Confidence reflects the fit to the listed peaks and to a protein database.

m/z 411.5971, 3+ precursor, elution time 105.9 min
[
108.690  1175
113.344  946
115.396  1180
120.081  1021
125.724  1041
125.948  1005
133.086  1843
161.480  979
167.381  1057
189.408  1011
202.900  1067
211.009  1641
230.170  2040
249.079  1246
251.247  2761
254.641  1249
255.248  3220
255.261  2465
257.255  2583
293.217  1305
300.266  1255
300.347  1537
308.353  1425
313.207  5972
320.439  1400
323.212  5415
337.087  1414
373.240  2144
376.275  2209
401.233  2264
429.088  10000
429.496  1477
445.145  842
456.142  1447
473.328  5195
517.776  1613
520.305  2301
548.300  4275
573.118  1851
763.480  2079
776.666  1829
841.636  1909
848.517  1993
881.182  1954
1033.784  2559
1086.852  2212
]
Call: [+229.1629]-GNFLVPK[+229.1629]
Conf.: 90%
Mods: a TMT 6/10/11-plex tag on the N-terminus and a TMT 6/10/11-plex tag on K7 | Monoisotopic mass: 1231.7694 Da | Share of listed intensity explained: 22% | Cleavages seen: 4 of 6 | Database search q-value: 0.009 | Source protein: Kynureninase (KYNU, A0A3Q2EKS6)
Matched peaks:
120.081  imm(F)
230.170  whole tag
373.240  a2
376.275  y1
401.233  b2
473.328  y2
520.305  a3
548.300  b3

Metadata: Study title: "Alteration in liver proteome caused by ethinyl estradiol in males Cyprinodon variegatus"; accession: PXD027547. The sample derives from Cyprinodon variegatus. Recorded for this sample: run type: fraction series; material: liver; sex: male; TMT mix: 5 ethinyl estradiol 100 ng/L pools and 5 solvent control (DMSO) pools; time: 7 days exposure. Digestion enzyme: trypsin. The instrument used was LTQ Orbitrap Elite.